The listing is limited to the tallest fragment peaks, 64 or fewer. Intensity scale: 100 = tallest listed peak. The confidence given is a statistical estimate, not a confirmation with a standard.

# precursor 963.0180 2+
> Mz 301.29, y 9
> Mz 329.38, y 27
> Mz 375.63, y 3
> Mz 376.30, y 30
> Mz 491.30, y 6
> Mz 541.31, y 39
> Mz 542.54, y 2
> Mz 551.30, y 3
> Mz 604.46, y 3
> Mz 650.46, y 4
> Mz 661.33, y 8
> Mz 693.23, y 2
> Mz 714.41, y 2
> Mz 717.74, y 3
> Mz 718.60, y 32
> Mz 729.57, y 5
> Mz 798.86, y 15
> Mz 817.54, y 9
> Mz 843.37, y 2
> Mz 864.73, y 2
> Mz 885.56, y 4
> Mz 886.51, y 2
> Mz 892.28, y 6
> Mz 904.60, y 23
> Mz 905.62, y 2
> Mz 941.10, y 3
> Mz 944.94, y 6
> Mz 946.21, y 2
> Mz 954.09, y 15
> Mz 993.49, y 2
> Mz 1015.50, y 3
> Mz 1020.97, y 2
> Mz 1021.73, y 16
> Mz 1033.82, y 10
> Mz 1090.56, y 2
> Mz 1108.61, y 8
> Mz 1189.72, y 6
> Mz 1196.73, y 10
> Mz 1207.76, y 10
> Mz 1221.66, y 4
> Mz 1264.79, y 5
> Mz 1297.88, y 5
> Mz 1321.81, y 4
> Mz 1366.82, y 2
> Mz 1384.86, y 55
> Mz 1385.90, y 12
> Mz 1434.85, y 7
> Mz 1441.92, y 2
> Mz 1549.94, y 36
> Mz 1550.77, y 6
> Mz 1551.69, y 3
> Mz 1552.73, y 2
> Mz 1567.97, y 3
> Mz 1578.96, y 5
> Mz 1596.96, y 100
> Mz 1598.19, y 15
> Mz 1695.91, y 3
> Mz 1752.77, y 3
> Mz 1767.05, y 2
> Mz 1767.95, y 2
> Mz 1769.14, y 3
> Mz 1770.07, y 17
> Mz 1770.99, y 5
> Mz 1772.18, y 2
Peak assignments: 376.30 (y1 +K[+229.1629]), 491.30 (y2 +D), 604.46 (y3 +L), 661.33 (y4 +G), 718.60 (y5 +G), 817.54 (y6 +V), 904.60 (y7 +S), 1033.82 (y8 +E), 1196.73 (y9 +Y), 1297.88 (y10 +T), 1384.86 (y11 +S), 693.23 (y11²⁺), 1596.96 (y13 +PD), 798.86 (y13²⁺), 329.38 (b1 +[+229.1629]-V), 541.31 (b3 +PD), 729.57 (b5 +ST), 1021.73 (b7 +YE), 1108.61 (b8 +S), 1207.76 (b9 +V), 1264.79 (b10 +G), 1321.81 (b11 +G), 1434.85 (b12 +L), 1549.94 (b13 +D), 1366.82 (y11-H2O), 1578.96 (y13-H2O), 1090.56 (b8-H2O), 1189.72 (b9-H2O), 301.29 (a1), 864.73 (a6), 954.09 (precursor-H2O²⁺), 905.62 (y7+i), 1385.90 (y11+i), 1550.77 (b13+i)
Candidates:
1. [+229.1629]-VPDSTYESVGGLDK[+229.1629] - 99%
Modifications: a TMT 6/10/11-plex tag on the N-terminus and a TMT 6/10/11-plex tag on K14
Chemical formula: C79[13C]8H139N17[15N]2O29
Monoisotopic mass: 1924.0195 Da
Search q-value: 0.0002
Protein: 26S proteasome regulatory subunit 8 (PAPYR_6865, A0ABQ8UED2)
Protein's organism: Paratrimastix pyriformis
Neutral mass: 1924.021 Da
Residues the ladder does not order: P2-D3

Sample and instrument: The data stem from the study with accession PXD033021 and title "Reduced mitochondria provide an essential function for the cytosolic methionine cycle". Source organism: Paratrimastix pyriformis. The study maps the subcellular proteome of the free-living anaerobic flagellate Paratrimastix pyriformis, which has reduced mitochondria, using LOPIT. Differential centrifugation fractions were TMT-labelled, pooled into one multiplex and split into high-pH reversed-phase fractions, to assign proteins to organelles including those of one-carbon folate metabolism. Sample details: material: cells; tmt channels: differential centrifugation subcellular fractions (LOPIT). Peptides were produced with trypsin as the protease. Fragmentation was carried out by CID, with Orbitrap Fusion as the instrument. Fragments were measured at unit resolution, so match them within 0.5 m/z.